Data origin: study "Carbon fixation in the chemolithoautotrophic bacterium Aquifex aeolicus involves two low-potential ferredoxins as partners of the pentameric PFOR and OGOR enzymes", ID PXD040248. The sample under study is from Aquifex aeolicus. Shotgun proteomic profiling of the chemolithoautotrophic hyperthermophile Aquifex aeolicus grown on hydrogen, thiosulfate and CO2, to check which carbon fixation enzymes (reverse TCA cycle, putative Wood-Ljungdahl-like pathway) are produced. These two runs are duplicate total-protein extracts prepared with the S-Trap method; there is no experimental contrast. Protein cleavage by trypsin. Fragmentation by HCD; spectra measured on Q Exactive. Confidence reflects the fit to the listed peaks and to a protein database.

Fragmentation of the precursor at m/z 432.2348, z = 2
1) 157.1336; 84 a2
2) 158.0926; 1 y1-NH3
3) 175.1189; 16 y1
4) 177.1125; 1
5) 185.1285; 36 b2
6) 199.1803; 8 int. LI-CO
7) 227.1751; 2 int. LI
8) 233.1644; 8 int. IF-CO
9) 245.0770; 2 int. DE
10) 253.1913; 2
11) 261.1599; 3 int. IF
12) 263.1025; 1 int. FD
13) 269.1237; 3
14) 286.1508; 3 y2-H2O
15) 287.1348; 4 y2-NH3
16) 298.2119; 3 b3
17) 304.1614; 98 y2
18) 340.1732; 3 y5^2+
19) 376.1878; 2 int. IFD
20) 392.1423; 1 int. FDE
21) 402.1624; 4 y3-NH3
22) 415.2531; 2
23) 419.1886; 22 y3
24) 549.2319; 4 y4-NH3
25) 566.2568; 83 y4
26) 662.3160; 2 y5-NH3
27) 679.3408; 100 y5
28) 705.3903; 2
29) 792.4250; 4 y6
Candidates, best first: {"ALIFDER": "99%"}
PTMs: none
Molecular formula: C39H62N10O12
Calculated monoisotopic mass: 862.4549 Da
Intensity explained: 98%
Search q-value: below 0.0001
Protein: Large ribosomal subunit protein bL17 (rplQ, O66482)
Organism: Aquifex aeolicus
Precursor neutral mass: 862.455 Da
Order not fixed by the main ion series: none